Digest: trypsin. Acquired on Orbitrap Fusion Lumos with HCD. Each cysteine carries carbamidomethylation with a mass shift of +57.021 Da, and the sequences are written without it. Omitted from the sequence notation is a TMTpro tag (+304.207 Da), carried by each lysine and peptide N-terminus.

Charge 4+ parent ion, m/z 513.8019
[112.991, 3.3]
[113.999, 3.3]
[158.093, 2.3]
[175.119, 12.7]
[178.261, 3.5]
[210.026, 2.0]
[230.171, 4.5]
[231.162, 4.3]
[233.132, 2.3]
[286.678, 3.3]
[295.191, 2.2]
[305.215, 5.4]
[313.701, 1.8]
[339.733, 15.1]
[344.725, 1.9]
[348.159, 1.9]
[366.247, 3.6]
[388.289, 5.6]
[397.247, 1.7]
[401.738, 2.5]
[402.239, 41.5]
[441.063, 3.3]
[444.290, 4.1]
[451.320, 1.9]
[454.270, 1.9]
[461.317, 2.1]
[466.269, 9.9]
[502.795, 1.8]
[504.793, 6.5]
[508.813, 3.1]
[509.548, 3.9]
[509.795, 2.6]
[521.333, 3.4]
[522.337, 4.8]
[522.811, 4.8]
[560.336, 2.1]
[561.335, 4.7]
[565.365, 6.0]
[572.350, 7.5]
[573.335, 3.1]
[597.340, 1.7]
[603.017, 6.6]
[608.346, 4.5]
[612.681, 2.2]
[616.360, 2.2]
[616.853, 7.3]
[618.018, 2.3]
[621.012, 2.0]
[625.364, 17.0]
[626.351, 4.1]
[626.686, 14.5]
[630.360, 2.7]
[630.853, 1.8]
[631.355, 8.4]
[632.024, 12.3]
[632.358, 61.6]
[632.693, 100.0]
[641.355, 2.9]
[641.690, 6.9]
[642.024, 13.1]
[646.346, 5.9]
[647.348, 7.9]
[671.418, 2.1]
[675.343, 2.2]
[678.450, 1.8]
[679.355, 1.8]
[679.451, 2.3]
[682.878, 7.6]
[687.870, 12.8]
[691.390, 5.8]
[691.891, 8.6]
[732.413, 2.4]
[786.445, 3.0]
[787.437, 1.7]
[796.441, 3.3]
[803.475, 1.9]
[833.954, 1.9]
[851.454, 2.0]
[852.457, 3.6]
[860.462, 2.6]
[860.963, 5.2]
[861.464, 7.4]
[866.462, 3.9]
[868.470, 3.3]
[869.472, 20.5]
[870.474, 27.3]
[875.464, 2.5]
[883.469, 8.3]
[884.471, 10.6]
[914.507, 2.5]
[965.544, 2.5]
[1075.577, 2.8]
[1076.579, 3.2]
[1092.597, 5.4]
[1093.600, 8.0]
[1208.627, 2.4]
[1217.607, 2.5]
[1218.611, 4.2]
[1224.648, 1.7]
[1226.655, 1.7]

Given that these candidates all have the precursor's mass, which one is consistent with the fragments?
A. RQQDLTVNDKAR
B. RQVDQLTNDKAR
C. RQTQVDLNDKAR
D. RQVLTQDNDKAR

B: RQVDQLTNDKAR.

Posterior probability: 99%
Assigned peaks: 158.09 y1-NH3, 175.12 y1, 231.16 b1²⁺, 286.68 b2-NH3²⁺, 295.19 b2²⁺, 305.22 whole tag, 339.73 y3²⁺, 344.73 b3²⁺, 397.25 y4²⁺, 402.24 b4²⁺, 454.27 y5²⁺, 461.32 b1, 466.27 b5²⁺, 504.79 y6²⁺, 509.55 precursor-NH3⁴⁺, 509.80 precursor-NH3⁴⁺ 13C, 522.81 b6²⁺, 561.34 y7²⁺, 572.35 b2-NH3, 573.34 b7²⁺, 603.02 b10³⁺, 616.36 y8-H2O²⁺, 616.85 y8-NH3²⁺, 625.36 y8²⁺, 630.36 b8²⁺, 671.42 b3-NH3, 679.36 b9-NH3²⁺, 682.88 y9²⁺, 687.87 b9²⁺, 732.41 y10²⁺, 786.45 b4-NH3, 787.44 y11-H2O²⁺, 796.44 y11²⁺, 803.48 b4, 914.51 b5-NH3